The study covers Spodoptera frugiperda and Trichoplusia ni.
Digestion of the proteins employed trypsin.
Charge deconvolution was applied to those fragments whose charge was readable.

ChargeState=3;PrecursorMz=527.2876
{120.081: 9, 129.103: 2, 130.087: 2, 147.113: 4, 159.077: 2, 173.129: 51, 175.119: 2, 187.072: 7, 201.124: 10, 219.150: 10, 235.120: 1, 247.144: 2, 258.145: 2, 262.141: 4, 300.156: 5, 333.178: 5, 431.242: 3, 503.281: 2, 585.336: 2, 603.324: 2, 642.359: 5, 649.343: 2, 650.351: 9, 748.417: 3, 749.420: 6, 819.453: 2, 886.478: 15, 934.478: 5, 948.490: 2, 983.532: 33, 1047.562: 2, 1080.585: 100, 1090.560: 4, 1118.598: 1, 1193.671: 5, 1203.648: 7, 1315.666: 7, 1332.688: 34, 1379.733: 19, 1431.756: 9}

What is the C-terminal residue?
It is lysine (K).

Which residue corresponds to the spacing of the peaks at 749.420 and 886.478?
The two peaks differ by 137.058; this matches histidine (H), residue mass 137.059.

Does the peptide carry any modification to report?
No, nothing to report.

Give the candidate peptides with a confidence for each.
{"SLGELPPHVFAVADK": "99%"}

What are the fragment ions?
- 120.08: immonium F
- 129.10: y1-18
- 130.09: y1-17
- 147.11: y1
- 159.08: GE-28 internal
- 173.13: a2
- 187.07: GE internal
- 201.12: b2
- 219.15: VF-28 internal
- 235.12: PH internal
- 247.14: VF internal
- 258.15: b3
- 262.14: y2
- 300.16: LGE internal
- 333.18: y3
- 431.24: PPHV internal
- 503.28: y5
- 649.34: PPHVFA internal
- 650.35: y6
- 749.42: y7
- 886.48: y8
- 983.53: y9
- 1080.59: y10
- 1193.67: y11
- 1379.73: y13

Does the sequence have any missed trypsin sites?
No, none.

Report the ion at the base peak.
Assignment for m/z 1080.585: y10, i.e. the last 10 residues (PPHVFAVADK), charge 1+.